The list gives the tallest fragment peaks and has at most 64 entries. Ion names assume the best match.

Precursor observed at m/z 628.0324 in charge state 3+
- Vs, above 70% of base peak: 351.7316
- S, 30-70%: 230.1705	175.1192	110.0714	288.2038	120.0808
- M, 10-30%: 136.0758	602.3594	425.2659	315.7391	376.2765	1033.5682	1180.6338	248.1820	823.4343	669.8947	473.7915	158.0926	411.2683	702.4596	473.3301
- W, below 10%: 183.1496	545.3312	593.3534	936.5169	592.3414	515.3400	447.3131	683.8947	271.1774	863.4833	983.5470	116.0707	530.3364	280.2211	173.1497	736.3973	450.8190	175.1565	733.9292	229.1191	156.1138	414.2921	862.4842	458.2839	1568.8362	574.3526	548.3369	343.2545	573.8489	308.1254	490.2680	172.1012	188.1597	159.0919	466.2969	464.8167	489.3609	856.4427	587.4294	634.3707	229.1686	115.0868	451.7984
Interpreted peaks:
m/z 175.1192: y(1)
m/z 288.2038: y(2)
m/z 736.3973: y(6)
m/z 823.4343: y(7)
m/z 936.5169: y(8)
m/z 1033.5682: y(9)
m/z 1180.6338: y(10)
m/z 587.4294: b(1)
m/z 702.4596: b(2)
m/z 351.7316: b(2)++
m/z 425.2659: b(3)++
m/z 473.7915: b(4)++
m/z 530.3364: b(5)++
m/z 573.8489: b(6)++
m/z 602.3594: b(7)++
m/z 683.8947: b(8)++
m/z 158.0926: y(1)-NH3
m/z 271.1774: y(2)-NH3
m/z 593.3534: b(7)-H2O++
m/z 229.1191: internal VE
m/z 308.1254: internal SGY
m/z 120.0808: Imm-F
m/z 136.0758: Imm-Y
m/z 230.1705: cleaved tag
m/z 574.3526: b(6)++ isotope
Sequence: (tmt)-K(tmt)DFPLSGYVELR
Est. probability: 99%
Other possibilities: none
Mods: a TMT 6/10/11-plex tag on the N-terminus and a TMT 6/10/11-plex tag on K1
Formula: C82[13C]8H142N18[15N]2O23
Calculated mass: 1881.0766 Da
Error: -0.6 ppm
Intensity explained: 62%
Bonds covered: 10 of 11
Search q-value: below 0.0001
Neutral mass: 1881.075 Da

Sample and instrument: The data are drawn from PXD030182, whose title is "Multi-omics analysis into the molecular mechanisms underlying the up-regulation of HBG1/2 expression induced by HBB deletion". The origin of the sample is Homo sapiens. Sample conditions: strain: HUDEP2; material: cells; mixed conditions: wild type and HBB knockout. The digest was prepared with trypsin. Measured on LTQ Orbitrap (HCD).